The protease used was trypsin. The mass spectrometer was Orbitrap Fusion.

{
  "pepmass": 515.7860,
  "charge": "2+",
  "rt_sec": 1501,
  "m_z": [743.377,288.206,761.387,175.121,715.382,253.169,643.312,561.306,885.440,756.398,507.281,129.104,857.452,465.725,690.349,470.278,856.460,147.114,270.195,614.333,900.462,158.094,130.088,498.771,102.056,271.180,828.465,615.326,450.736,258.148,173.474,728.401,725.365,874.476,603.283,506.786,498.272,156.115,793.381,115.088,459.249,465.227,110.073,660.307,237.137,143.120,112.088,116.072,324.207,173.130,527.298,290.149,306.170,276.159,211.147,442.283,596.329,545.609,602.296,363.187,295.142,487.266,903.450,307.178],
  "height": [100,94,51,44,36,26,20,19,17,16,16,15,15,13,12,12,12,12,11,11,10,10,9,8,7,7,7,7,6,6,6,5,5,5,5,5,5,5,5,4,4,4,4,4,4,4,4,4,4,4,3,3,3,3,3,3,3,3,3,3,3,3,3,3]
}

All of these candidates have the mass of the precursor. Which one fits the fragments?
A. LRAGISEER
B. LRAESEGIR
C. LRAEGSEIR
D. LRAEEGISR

Answer: C

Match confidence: 99%
What each peak is: 102.056 [E immonium], 112.088 [R-NH3 immonium], 158.094 [y1-NH3], 175.121 [y1], 253.169 [b2-NH3], 270.195 [b2], 271.180 [y2-NH3], 288.206 [y2], 324.207 [b3-NH3], 363.187 [b7-H2O++], 442.283 [a4], 450.736 [y8-NH3++], 459.249 [y8++], 470.278 [b4], 506.786 [precursor-H2O++], 507.281 [precursor-NH3++], 527.298 [b5], 561.306 [y5], 614.333 [b6], 690.349 [y6], 715.382 [a7], 725.365 [b7-H2O], 743.377 [b7], 761.387 [y7], 828.465 [a8], 856.460 [b8], 900.462 [y8-NH3]